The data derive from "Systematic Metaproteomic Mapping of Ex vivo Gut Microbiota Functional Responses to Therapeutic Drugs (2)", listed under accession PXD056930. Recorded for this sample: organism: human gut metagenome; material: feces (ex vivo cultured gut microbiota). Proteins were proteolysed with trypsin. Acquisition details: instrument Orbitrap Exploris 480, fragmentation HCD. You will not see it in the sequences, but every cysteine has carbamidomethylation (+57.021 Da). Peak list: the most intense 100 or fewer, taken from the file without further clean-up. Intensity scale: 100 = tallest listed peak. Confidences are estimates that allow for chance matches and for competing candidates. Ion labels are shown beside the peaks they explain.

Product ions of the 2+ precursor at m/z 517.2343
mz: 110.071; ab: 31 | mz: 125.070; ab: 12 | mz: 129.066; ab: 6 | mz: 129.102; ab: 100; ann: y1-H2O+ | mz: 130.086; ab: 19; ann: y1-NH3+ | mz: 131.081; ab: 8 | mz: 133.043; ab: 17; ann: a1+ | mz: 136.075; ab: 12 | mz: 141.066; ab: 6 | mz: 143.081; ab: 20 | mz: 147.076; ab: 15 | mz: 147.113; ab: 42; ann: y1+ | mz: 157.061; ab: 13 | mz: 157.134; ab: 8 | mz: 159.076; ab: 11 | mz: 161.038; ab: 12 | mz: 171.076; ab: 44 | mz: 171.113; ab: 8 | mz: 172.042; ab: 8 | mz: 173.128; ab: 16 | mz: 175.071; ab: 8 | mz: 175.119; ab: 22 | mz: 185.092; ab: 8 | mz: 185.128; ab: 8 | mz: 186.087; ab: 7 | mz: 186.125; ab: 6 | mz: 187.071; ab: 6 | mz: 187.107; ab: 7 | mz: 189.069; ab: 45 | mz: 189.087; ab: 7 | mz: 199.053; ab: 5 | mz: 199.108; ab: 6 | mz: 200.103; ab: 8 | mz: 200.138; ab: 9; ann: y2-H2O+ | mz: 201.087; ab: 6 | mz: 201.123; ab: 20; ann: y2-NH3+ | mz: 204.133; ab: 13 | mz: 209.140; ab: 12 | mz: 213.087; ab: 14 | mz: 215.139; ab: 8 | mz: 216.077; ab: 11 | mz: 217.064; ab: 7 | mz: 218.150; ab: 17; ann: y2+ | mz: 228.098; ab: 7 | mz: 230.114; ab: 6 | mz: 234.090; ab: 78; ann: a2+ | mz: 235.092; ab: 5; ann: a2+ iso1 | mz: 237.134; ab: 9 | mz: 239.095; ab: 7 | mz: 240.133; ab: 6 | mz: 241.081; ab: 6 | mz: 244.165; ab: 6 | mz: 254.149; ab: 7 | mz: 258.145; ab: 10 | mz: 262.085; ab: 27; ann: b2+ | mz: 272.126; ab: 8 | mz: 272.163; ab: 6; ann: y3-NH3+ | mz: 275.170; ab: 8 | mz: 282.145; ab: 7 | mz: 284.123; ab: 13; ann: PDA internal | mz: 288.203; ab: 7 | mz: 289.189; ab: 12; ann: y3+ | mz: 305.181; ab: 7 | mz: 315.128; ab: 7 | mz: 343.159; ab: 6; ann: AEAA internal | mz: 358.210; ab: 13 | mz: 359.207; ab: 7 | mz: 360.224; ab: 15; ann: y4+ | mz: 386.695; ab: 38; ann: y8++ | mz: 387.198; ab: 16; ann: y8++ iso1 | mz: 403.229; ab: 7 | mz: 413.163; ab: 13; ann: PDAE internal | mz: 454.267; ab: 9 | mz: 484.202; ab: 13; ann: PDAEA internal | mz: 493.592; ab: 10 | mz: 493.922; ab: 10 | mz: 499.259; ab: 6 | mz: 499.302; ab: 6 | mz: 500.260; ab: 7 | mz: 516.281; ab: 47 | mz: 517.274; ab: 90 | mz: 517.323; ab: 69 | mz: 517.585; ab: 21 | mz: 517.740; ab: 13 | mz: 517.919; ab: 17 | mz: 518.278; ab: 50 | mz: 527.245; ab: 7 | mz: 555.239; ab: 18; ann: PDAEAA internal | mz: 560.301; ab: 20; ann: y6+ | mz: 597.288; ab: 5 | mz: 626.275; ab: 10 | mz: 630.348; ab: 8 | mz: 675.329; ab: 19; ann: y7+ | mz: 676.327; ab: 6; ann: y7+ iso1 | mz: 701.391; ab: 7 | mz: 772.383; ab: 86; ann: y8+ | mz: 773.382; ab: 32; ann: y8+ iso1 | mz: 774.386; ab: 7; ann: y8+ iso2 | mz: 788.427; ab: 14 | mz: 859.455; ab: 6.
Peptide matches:
1. CTPDAEAAAK	confident
Elemental formula: C41H68N12O17S
Monoisotopic mass: 1032.4546 Da
Explained intensity: 40%
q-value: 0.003